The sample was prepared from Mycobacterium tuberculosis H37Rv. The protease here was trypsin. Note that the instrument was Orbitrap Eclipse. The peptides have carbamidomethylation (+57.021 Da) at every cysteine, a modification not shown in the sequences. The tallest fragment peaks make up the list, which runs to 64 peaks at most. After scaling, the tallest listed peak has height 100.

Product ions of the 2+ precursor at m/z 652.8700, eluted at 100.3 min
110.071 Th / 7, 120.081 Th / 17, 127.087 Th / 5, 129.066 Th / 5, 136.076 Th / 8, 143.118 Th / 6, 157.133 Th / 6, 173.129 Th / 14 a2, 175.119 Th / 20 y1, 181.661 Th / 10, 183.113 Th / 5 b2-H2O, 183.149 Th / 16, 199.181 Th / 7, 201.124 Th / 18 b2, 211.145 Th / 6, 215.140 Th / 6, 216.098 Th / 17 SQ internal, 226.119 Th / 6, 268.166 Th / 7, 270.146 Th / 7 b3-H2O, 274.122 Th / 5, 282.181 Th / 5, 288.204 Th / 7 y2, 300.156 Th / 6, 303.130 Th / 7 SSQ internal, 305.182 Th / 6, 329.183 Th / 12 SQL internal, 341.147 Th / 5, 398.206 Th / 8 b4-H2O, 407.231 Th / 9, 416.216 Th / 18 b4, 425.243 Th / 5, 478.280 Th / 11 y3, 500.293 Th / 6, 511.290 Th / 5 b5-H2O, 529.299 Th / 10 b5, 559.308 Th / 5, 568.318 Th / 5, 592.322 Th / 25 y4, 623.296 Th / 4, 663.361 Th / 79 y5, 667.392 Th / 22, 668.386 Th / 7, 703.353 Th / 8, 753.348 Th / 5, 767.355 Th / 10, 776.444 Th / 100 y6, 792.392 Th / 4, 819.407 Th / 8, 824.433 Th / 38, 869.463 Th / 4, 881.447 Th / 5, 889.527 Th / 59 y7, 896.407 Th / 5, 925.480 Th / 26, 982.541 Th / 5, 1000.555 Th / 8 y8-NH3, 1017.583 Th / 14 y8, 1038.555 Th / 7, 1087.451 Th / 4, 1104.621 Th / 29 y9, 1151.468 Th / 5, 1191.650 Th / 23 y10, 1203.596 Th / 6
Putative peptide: ISSQLLANW[Trp->Kynurenin]LR (fairly high, 90%)
PTMs: oxidation to kynurenine on W9 | Precursor mass error: +0.5 ppm | Matched intensity: 59% | Cleavages seen: 10 of 10 | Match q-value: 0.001 | Source protein: Malate synthase G (glcB, P9WK17) | Stretches of unproven order: none